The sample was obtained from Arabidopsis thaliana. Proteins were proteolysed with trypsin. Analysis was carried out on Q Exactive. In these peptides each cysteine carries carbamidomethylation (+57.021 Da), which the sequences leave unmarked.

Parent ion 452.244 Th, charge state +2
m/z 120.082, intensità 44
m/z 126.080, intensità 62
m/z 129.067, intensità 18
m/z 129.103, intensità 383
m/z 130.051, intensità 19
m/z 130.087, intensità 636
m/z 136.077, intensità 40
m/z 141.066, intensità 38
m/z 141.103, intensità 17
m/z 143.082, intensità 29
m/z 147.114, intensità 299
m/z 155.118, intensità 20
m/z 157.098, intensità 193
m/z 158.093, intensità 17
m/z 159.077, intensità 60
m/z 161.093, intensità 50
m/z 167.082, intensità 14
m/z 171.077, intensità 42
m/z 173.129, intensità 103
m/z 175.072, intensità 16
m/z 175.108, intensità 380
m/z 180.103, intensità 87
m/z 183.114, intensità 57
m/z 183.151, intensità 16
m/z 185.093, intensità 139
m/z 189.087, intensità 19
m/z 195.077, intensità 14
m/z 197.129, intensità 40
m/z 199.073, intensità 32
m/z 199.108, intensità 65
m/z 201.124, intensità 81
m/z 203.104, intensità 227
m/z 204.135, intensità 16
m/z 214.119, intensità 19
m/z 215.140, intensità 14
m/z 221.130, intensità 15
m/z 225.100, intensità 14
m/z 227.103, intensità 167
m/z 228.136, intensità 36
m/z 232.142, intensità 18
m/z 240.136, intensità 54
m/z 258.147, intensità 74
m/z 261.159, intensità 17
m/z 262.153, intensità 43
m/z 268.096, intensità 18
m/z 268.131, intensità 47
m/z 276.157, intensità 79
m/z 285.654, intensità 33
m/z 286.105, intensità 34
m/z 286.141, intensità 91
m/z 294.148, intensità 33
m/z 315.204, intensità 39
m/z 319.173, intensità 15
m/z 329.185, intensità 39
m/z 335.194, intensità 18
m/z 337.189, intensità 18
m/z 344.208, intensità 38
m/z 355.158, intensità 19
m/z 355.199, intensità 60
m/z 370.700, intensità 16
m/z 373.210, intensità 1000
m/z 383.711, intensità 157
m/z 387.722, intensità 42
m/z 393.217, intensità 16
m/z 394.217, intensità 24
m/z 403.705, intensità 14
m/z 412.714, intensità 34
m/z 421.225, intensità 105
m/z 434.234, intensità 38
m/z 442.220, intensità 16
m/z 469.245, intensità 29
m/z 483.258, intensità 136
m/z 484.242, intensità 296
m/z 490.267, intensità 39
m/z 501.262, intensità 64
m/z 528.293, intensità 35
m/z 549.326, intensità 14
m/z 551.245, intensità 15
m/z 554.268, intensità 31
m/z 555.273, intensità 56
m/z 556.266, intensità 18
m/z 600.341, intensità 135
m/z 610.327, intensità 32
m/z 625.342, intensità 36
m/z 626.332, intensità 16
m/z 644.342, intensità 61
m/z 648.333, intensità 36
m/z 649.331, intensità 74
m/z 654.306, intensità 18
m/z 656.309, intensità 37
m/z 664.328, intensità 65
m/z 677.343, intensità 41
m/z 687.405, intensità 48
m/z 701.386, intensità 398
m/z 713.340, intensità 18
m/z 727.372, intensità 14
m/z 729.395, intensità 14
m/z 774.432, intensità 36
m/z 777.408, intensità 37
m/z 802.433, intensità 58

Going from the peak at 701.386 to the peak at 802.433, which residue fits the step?
The distance between the peaks is 101.047, which fits the residue mass of threonine (T), 101.048.

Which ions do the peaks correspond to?
147.114 [y1 +K] | 276.157 [y2 +E] | 373.210 [y3 +P] | 600.341 [y5 +VQ] | 701.386 [y6 +T] | 802.433 [y7 +T] | 203.104 [b2 +TT] | 129.103 [y1-H2O] | 130.087 [y1-NH3] | 258.147 [y2-H2O] | 355.199 [y3-H2O] | 483.258 [y4-H2O] | 484.242 [y4-NH3] | 185.093 [b2-H2O] | 286.141 [b3-H2O] | 610.327 [b6-H2O] | 175.108 [a2] | 173.129 [TV-CO internal] | 183.114 [TV-H2O internal] | 199.108 [PE-CO internal] | 201.124 [TV internal] | 227.103 [PE internal] | 228.136 [VQ internal] | 329.185 [TVQ internal]

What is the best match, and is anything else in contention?
TTTVQPEK
Match probability: 99%